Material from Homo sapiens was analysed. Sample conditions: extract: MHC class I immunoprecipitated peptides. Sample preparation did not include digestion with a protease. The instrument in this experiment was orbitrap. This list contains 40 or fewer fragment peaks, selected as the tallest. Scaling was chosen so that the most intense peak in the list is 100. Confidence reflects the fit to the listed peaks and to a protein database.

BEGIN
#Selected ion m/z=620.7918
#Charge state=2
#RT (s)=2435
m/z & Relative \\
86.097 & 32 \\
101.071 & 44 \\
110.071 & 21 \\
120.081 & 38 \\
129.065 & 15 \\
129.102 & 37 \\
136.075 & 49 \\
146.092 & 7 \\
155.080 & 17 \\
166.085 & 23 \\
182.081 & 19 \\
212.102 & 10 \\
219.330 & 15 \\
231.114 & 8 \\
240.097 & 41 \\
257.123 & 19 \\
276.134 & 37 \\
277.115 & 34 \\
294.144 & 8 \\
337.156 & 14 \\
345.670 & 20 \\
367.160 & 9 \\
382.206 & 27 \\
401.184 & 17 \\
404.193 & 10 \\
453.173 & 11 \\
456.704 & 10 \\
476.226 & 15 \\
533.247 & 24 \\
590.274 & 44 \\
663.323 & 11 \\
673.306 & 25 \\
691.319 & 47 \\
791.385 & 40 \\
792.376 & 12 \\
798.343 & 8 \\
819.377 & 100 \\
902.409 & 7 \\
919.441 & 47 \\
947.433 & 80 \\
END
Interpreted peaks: 166.085 y1, 294.144 y2, 476.226 b4, 533.247 b5, 590.274 b6, 691.319 b7, 819.377 b8, 947.433 b9, 276.134 y2-H2O, 277.115 y2-NH3, 404.193 y3-H2O, 673.306 b7-H2O, 337.156 b7-H2O^2, 401.184 b8-H2O^2, 663.323 a7, 791.385 a8, 919.441 a9, 257.123 internal-QQ, 101.071 imm. Q, 120.081 imm. F
Top candidate: RTSMGGTQQQF
Confidence: 99%
Theoretical neutral mass: 1239.5666 Da; Matched intensity: 64%; Bond coverage: 7 of 10; Source protein: Catenin beta-1 (CTNNB1, P35222); Protein positions: 550-560; Neutral mass: 1239.569 Da